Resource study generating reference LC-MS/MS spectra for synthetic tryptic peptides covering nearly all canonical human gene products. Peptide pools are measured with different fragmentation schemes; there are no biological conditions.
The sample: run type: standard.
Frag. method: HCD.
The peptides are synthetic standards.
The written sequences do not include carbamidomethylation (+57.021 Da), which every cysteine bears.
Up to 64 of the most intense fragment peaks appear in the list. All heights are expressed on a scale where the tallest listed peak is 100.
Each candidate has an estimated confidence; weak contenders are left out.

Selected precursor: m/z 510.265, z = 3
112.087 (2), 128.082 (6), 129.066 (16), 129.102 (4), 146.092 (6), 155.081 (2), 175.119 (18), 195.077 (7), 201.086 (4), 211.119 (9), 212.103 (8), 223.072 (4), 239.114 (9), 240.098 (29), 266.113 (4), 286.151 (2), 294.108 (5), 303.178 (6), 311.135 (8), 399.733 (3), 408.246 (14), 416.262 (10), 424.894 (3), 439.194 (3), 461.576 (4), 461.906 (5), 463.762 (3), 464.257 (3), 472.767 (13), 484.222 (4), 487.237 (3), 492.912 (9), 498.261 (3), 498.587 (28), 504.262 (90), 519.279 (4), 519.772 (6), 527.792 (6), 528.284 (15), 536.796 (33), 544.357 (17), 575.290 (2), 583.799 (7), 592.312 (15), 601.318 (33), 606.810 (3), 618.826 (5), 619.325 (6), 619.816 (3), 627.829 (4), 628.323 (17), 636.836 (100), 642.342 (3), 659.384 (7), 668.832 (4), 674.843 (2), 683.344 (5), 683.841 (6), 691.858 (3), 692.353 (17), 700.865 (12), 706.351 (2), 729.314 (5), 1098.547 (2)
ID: QQAEQERDKLQR, near certain, 99%
Mods: none | Chemical formula: C61H105N23O23 | Calculated mass: 1527.7754 Da | Matched intensity: 73% | Precursor neutral mass: 1527.773 Da
Identified fragments: 175.119 y1, 303.178 y2, 416.262 y3, 544.357 y4, 659.384 y5, 408.246 y6(2+), 472.767 y7(2+), 536.796 y8(2+), 601.318 y9(2+), 636.836 y10(2+), 424.894 y10(3+), 700.865 y11(2+), 286.151 y2-NH3, 399.733 y6-NH3(2+), 463.762 y7-H2O(2+), 464.257 y7-NH3(2+), 527.792 y8-H2O(2+), 528.284 y8-NH3(2+), 592.312 y9-H2O(2+), 627.829 y10-H2O(2+), 628.323 y10-NH3(2+), 691.858 y11-H2O(2+), 692.353 y11-NH3(2+), 239.114 b2-H2O, 240.098 b2-NH3, 311.135 b3-NH3, 439.194 b4-H2O, 668.832 b11-H2O(2+), 504.262 precursor-H2O(3+), 201.086 internal AE, 112.087 Imm-R-NH3